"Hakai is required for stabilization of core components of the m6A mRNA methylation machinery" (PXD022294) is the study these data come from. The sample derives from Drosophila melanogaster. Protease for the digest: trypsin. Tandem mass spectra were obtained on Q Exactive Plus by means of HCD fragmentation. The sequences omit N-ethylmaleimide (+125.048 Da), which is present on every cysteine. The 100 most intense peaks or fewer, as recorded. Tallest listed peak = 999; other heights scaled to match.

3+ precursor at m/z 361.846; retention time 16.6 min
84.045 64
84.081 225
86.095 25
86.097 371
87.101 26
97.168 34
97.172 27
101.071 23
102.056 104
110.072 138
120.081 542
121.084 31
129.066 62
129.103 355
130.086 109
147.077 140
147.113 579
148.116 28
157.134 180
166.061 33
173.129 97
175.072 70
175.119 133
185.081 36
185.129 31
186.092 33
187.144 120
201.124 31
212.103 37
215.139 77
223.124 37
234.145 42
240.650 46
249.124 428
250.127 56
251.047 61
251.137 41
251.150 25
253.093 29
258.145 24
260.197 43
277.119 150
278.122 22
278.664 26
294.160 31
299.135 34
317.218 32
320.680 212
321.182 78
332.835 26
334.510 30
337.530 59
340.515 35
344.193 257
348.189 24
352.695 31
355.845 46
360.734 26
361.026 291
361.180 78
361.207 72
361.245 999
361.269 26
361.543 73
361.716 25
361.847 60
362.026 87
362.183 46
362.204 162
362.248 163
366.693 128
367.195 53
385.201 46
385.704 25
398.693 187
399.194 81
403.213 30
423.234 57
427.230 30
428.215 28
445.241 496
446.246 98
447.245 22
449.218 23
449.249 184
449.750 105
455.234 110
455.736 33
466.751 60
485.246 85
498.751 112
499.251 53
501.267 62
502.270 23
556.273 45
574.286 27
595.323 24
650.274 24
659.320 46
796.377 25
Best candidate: SSIHDM[Oxidation]HLK - 99%
Elemental formula: C45H74N14O15S; Explained intensity: 32%; Bond coverage: 6 of 8; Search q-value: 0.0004; Source protein: Autophagy-related protein 2 (Atg2, Q9VZX7); Protein positions: 1144-1152; Organism: Drosophila melanogaster; Observed mass: 1082.516 Da
Peak labels: Imm-K-NH3 84.081, Imm-L/I 86.097, Imm-L/I 13C 87.101, Imm-H 110.072, y1-H2O 129.103, y1-NH3 130.086, a2 147.077, y1 147.113, y1 13C 148.116, b2 175.072, y2 260.197, y8+++ 332.835, precursor-CH4SO+++ 340.515, precursor-H2O+++ 355.845, precursor+++ 361.847, precursor+++ 13C 362.183, y6-CH4SO++ 366.693, y6-CH4SO++ 13C 367.195, y6++ 398.693, y6++ 13C 399.194, y7-CH4SO++ 423.234, y7++ 455.234, y7++ 13C 455.736, y8-CH4SO++ 466.751, y8++ 498.751, y8++ 13C 499.251, y5-CH4SO 595.323, y5 659.320, y6 796.377